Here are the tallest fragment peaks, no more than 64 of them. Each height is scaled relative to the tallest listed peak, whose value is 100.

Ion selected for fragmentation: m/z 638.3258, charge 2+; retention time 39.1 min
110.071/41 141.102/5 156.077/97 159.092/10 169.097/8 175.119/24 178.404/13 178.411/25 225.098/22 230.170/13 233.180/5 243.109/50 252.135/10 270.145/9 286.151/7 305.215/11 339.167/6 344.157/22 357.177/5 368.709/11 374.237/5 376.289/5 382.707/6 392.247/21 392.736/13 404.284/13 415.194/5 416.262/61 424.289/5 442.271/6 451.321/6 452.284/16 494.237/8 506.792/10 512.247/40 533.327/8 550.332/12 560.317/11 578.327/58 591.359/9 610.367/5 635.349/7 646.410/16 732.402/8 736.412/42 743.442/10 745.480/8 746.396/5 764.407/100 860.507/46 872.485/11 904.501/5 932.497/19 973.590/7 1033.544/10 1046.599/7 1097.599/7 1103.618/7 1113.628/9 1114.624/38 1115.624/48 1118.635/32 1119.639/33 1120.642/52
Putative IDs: {"(+304.21)-SWWPATSH": 0.99}
PTMs: a TMTpro tag on the N-terminus; Molecular formula: C54[13C]7H83N13[15N]2O15; Monoisotopic mass: 1274.6369 Da; Error: +0.1 ppm; Backbone bonds with an ion: 7 of 7; Peptide ends: one end was not made by the enzyme; Residues whose order the peaks leave open: none
Peaks accounted for:
y1	156.077
y2	243.109
y3	344.157
y4	415.194
y5	512.247
b1	392.247
b2	578.327
b3	764.407
b5	932.497
b6	1033.544
y2-H2O	225.098
y5-H2O	494.237
b2-H2O	560.317
b3-H2O	746.396
a2	550.332
a3	736.412
a5	904.501
PA-CO internal	141.102
PA internal	169.097
PAT-H2O internal	252.135
PAT internal	270.145
PATS internal	357.177
H immonium	110.071
W immonium	159.092
cleaved tag	305.215

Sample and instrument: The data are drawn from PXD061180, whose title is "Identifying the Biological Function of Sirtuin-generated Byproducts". Sample origin: Homo sapiens. Experimental condition: strain: HCT116; material: cell lysate; extract: soluble fraction after 48-58 °C heat gradient; multiplexed treatments: water control, O-acetyl-ADP-ribose, ADP-ribose, nicotinamide, NAD, AMP (1 mM each). Proteins were cut into peptides with trypsin. Spectra were recorded on Orbitrap Fusion Lumos using HCD fragmentation.